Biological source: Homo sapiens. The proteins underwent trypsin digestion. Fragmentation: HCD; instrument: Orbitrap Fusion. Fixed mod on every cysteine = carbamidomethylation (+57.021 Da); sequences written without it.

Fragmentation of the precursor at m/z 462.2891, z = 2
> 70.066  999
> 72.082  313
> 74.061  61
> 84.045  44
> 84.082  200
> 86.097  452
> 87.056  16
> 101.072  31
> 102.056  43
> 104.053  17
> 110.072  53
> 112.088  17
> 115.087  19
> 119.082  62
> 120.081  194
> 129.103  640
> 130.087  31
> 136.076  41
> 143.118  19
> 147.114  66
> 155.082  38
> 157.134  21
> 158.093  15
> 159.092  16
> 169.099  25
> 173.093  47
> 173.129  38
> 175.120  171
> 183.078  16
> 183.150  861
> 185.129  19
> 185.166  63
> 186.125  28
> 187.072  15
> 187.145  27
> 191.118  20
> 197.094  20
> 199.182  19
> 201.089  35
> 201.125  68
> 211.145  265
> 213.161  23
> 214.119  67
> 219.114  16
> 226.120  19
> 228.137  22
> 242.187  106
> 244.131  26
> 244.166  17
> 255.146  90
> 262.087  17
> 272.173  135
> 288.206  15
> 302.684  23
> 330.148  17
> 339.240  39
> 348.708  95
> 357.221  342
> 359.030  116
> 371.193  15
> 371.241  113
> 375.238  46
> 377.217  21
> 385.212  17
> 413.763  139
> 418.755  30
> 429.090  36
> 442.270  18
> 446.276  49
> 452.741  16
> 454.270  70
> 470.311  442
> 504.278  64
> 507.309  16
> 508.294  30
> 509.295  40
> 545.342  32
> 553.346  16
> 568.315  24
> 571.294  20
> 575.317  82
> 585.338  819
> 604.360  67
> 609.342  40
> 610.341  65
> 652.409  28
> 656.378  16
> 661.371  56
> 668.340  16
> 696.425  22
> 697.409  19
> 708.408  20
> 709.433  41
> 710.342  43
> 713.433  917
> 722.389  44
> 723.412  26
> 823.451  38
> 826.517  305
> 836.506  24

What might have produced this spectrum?
PLKDVVPR
Confidence: very high, 99%
Close rivals: none in contention

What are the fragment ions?
175.120 = y1, 272.173 = y2, 371.241 = y3, 470.311 = y4, 585.338 = y5, 713.433 = y6, 357.221 = y6(2+), 826.517 = y7, 413.763 = y7(2+), 211.145 = b2, 339.240 = b3, 454.270 = b4, 652.409 = b6, 375.238 = b7(2+), 158.093 = y1-17, 255.146 = y2-17, 568.315 = y5-17, 348.708 = y6-17(2+), 183.150 = a2, 242.187 = int. LK, 244.131 = int. KD, 442.270 = int. KDVV, 70.066 = imm. P, 72.082 = imm. V, 84.082 = imm. K-17, 86.097 = imm. L/I, 112.088 = imm. R-17

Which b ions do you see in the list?
b2, b3, b4, b6 and b7.

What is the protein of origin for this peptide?
Tyrosine-protein kinase CSK (CSK, P41240), residues 391 to 398.

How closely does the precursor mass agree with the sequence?
Error in ppm: +3.9 (calculated m/z 462.2873).

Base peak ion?
The ion imm. P gives the peak at m/z 70.066; it corresponds to the immonium ion of proline.